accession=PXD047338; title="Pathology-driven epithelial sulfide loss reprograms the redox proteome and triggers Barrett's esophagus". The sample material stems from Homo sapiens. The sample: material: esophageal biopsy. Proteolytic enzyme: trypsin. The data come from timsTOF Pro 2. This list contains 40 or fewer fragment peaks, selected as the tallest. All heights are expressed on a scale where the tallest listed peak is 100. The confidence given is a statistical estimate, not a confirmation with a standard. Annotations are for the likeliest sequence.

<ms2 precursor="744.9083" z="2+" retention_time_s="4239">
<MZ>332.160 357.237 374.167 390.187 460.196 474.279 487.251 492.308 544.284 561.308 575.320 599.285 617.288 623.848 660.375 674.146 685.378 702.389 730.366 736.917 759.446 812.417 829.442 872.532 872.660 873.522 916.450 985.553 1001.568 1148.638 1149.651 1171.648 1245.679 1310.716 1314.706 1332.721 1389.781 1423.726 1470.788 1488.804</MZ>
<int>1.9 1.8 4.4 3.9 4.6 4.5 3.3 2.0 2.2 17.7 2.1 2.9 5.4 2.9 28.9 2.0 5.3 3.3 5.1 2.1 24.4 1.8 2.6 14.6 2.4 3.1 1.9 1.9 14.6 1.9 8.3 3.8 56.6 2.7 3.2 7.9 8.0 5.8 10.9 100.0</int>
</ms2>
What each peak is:
ion	m/z
y4	474.28
y5 +S	561.31
y6 +V	660.38
y7 +V	759.45
y8 +L	872.53
y9 +E	1001.57
y10 +F	1148.64
y11 +P	1245.68
y12 +S	1332.72
b6	617.29
b7 +L	730.37
b8 +V	829.44
b13	1314.71
y5-17	544.28
b6-18	599.29
parent	1488.80
SPF internal	332.16
PFE internal	374.17
PFEL internal	487.25
Interpretation: VGSPFELVVSGNKR
Estimated confidence: 99%
Elemental formula: C66H109N19O20
Calculated monoisotopic mass: 1487.8096 Da
Error: -5.1 ppm
Measured neutral mass: 1487.802 Da
Order taken from the database: V1-G2, G11-K13